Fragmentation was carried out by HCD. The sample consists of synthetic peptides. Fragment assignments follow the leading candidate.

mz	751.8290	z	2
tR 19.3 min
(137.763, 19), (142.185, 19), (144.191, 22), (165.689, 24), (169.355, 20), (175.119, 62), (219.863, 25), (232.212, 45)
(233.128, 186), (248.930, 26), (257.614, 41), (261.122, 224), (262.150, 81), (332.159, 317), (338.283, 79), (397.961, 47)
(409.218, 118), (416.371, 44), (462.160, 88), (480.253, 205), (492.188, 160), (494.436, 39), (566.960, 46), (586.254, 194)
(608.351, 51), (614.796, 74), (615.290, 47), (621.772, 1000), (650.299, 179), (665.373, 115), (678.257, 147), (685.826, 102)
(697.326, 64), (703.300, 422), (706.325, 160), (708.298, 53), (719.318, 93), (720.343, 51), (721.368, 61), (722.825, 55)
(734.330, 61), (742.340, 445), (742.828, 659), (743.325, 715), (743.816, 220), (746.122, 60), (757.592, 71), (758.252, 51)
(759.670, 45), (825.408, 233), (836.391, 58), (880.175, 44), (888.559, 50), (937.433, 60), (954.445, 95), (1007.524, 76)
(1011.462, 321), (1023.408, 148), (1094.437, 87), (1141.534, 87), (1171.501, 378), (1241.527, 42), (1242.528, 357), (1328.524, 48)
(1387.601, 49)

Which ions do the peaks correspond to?
175.119 (y1); 262.150 (y2); 409.218 (y3); 480.253 (y4); 608.351 (y5); 665.373 (y6); 825.408 (y7); 954.445 (y8); 1011.462 (y9); 1171.501 (y10); 586.254 (y10++); 1242.528 (y11); 621.772 (y11++); 703.300 (y12++); 261.122 (b2); 332.159 (b3); 492.188 (b4); 678.257 (b6); 1023.408 (b9); 1094.437 (b10); 1241.527 (b11); 1328.524 (b12); 937.433 (y8-NH3); 1387.601 (y12-H2O); 233.128 (a2); 742.828 (precursor-H2O++); 743.325 (precursor-NH3++)

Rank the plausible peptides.
PYAC(cam)GEC(cam)GKAFSR
Estimated confidence: 99%

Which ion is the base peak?
The peak at m/z 621.772 is y11++: the last 11 residues (ACGECGKAFSR), charge 2+.

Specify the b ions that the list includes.
b2, b3, b4, b6, b9, b10, b11 and b12.

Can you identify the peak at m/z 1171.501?
Peak at m/z 1171.501, assigned y10: the last 10 residues (CGECGKAFSR), charge 1+.